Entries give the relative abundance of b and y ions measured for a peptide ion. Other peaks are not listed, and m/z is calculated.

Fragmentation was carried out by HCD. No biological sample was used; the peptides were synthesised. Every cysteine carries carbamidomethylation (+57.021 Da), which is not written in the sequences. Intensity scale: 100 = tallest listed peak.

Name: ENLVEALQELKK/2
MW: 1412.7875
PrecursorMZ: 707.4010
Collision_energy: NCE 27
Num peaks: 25
147.113 11 y1
244.093 47 b2
275.208 11 y2
357.177 60 b3
388.292 8 y3
456.245 16 b4
479.782 3 y8(2+)
517.334 8 y4
529.316 9 y9(2+)
585.288 5 b5
585.858 22 y10(2+)
642.880 9 y11(2+)
645.393 15 y5
656.325 6 b6
758.477 21 y6
769.409 3 b7
829.514 41 y7
897.468 2 b8
958.557 100 y8
1026.510 4 b9
1057.625 54 y9
1139.594 3 b10
1170.709 13 y10
1267.689 1 b11
1284.752 1 y11

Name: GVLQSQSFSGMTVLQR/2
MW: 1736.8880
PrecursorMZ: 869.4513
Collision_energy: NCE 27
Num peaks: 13
175.119 42 y1
270.181 33 b3
398.240 29 b4
416.262 43 y3
485.272 22 b5
515.330 26 y4
791.406 31 y14(2+)
804.440 25 y7
891.472 62 y8
1038.540 86 y9
1125.572 85 y10
1253.631 67 y11
1340.663 100 y12

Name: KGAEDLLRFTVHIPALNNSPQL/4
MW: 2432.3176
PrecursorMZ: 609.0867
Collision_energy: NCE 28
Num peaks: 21
132.102 56 y1
260.160 5 y2
357.213 50 y3
456.586 8 b12(3+)
494.281 15 b13(3+)
515.788 8 b9(2+)
550.310 6 b15(3+)
588.005 11 b16(3+)
615.846 11 b11(2+)
626.019 37 b17(3+)
664.034 85 b18(3+)
684.375 52 b12(2+)
693.044 100 b19(3+)
725.395 7 b20(3+)
740.917 61 b13(2+)
768.082 16 b21(3+)
824.962 7 b15(2+)
881.504 8 b16(2+)
938.526 9 b17(2+)
1030.568 11 b9
1039.063 11 b19(2+)

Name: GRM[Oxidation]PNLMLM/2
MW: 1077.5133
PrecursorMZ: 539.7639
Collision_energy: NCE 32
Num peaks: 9
150.058 93 y1
263.142 52 y2
286.634 11 b5(2+)
343.176 22 b6(2+)
408.696 20 b7(2+)
572.261 14 b5
685.345 50 b6
816.385 100 b7
929.470 17 b8

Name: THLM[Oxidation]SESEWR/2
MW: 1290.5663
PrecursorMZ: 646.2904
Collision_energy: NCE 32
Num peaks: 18
175.119 8 y1
239.114 100 b2
352.198 34 b3
361.198 28 y2
470.695 1 y7(2+)
490.241 1 y3
499.233 5 b4
527.237 1 y8(2+)
577.273 9 y4
586.265 1 b5
595.767 25 y9(2+)
706.315 6 y5
715.308 2 b6
793.348 23 y6
802.340 1 b7
931.383 3 b8
940.383 23 y7
1053.467 36 y8

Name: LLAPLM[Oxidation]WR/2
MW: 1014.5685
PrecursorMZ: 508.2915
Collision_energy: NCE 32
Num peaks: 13
175.119 10 y1
227.175 93 b2
298.213 12 b3
311.163 2 y4(2+)
359.689 100 y5(2+)
361.198 5 y2
395.207 33 y6(2+)
395.265 2 b4
508.234 21 y3
621.318 19 y4
718.370 87 y5
789.408 80 y6
902.492 9 y7

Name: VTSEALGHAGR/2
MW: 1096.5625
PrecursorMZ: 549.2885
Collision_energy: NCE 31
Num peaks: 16
175.119 7 y1
201.123 32 b2
232.140 10 y2
303.178 13 y3
341.193 12 y7(2+)
405.714 9 y8(2+)
440.236 31 y4
449.230 53 y9(2+)
488.235 6 b5
497.258 79 y5
499.754 53 y10(2+)
610.342 54 y6
681.379 52 y7
810.422 24 y8
897.454 100 y9
998.501 20 y10

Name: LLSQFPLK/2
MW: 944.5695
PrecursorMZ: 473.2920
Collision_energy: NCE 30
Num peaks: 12
147.113 6 y1
227.175 15 b2
260.197 2 y2
314.207 1 b3
357.250 38 y3
360.208 1 y6(2+)
416.750 1 y7(2+)
504.318 12 y4
589.334 1 b5
632.377 4 y5
719.409 100 y6
832.493 26 y7

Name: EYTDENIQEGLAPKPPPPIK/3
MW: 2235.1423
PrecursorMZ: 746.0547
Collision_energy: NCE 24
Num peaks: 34
147.113 8 y1
260.197 3 y2
293.113 24 b2
324.708 2 y6(2+)
357.250 2 y3
388.755 1 y7(2+)
394.161 4 b3
437.281 11 y8(2+)
454.302 3 y4
472.800 17 y9(2+)
509.188 3 b4
529.342 4 y10(2+)
551.355 1 y5
557.853 24 y11(2+)
622.374 28 y12(2+)
638.230 2 b5
648.408 19 y6
686.403 100 y13(2+)
742.945 57 y14(2+)
752.273 3 b6
799.967 83 y15(2+)
864.488 44 y16(2+)
865.357 3 b7
873.556 22 y8
922.002 67 y17(2+)
944.593 11 y9
972.525 100 y18(2+)
988.984 2 b18(2+)
1054.057 3 y19(2+)
1057.677 2 y10
1114.698 5 y11
1179.480 1 b10
1243.741 3 y12
1371.799 2 y13

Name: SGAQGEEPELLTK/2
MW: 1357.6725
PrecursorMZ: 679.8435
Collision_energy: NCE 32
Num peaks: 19
145.061 41 b2
147.113 22 y1
216.098 52 b3
248.160 36 y2
344.156 17 b4
350.716 4 y6(2+)
361.245 27 y3
401.178 5 b5
474.329 20 y4
530.221 4 b6
572.298 5 y10(2+)
603.371 3 y5
607.817 2 y11(2+)
659.263 5 b7
700.424 91 y6
829.467 30 y7
958.509 20 y8
1015.531 100 y9
1143.589 6 y10

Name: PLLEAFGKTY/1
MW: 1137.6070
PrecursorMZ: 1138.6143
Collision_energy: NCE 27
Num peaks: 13
211.144 9 b2
324.228 7 b3
411.224 12 y3
453.271 23 b4
468.245 8 y4
524.308 60 b5
615.314 37 y5
671.376 44 b6
686.351 33 y6
728.398 22 b7
815.393 12 y7
856.493 100 b8
928.477 24 y8

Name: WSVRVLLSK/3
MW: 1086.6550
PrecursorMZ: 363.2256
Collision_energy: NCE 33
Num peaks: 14
147.113 79 y1
234.145 100 y2
274.119 1 b2
314.682 1 b5(2+)
347.229 20 y3
358.245 2 y6(2+)
407.779 9 y7(2+)
451.295 53 y8(2+)
460.313 6 y4
529.288 3 b4
559.381 3 y5
628.357 1 b5
715.482 5 y6
741.441 2 b6

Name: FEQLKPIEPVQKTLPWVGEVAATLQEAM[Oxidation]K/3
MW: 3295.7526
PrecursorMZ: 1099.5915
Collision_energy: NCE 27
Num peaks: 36
147.113 9 y1
277.118 12 b2
294.148 10 y2
365.185 12 y3
405.177 100 b3
494.228 10 y4
518.261 56 b4
541.798 3 b9(2+)
622.286 9 y5
646.356 18 b5
719.409 4 b12(2+)
735.371 7 y6
743.409 3 b6
769.932 24 b13(2+)
823.416 29 y15(2+)
826.475 45 b14(2+)
836.418 15 y7
856.493 9 b7
879.958 7 y16(2+)
907.455 16 y8
978.492 25 y9
985.535 26 b8
1017.575 18 b17(2+)
1077.561 11 y10
1082.588 7 b9
1110.607 4 b19(2+)
1156.620 9 y21(2+)
1160.141 8 b20(2+)
1181.656 9 b10
1195.660 6 b21(2+)
1263.625 40 y12
1309.715 9 b11
1326.209 33 y24(2+)
1362.693 13 y13
1645.825 39 y15
1651.942 10 b14

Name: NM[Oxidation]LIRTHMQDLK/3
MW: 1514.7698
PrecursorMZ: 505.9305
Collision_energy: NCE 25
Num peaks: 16
147.113 10 y1
260.197 61 y2
262.086 12 b2
375.170 4 b3
441.734 4 b7(2+)
488.254 3 b4
503.282 2 y4
507.255 5 b8(2+)
514.769 7 y8(2+)
571.311 11 y9(2+)
627.853 44 y10(2+)
628.797 100 b10(2+)
634.323 6 y5
685.339 6 b11(2+)
701.371 6 y11(2+)
745.403 1 b6